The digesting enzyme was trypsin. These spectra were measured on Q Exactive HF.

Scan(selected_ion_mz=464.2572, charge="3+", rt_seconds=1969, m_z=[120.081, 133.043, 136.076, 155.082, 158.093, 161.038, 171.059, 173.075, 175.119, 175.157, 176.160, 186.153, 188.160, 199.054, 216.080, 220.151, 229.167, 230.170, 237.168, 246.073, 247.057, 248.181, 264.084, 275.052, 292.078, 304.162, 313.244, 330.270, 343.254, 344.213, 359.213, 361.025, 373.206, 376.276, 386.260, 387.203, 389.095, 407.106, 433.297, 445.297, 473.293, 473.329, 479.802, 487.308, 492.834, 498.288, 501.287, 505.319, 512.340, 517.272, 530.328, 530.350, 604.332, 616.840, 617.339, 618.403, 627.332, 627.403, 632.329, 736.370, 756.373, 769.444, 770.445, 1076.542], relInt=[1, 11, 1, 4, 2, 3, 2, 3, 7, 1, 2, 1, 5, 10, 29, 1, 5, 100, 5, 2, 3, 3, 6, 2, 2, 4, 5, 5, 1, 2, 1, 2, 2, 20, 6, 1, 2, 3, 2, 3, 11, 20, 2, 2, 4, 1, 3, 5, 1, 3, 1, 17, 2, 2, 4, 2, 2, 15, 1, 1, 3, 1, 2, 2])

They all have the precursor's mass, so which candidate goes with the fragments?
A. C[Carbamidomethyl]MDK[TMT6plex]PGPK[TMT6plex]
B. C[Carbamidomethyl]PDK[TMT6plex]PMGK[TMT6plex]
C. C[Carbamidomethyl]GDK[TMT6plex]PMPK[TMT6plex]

A, peptide C[Carbamidomethyl]MDK[TMT6plex]PGPK[TMT6plex]. Matched ions (b and y): 8 for A, 2 for B and 3 for C.

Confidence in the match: 0.99
Identified fragments: 376.276 -> y1; 473.329 -> y2; 237.168 -> y2^2; 530.350 -> y3; 627.403 -> y4; 492.834 -> y5^2; 292.078 -> b2; 407.106 -> b3; 512.340 -> y3-H2O; 389.095 -> b3-H2O; 133.043 -> a1; 264.084 -> a2; 604.332 -> internal-MDK[TMT6plex]; 230.170 -> whole tag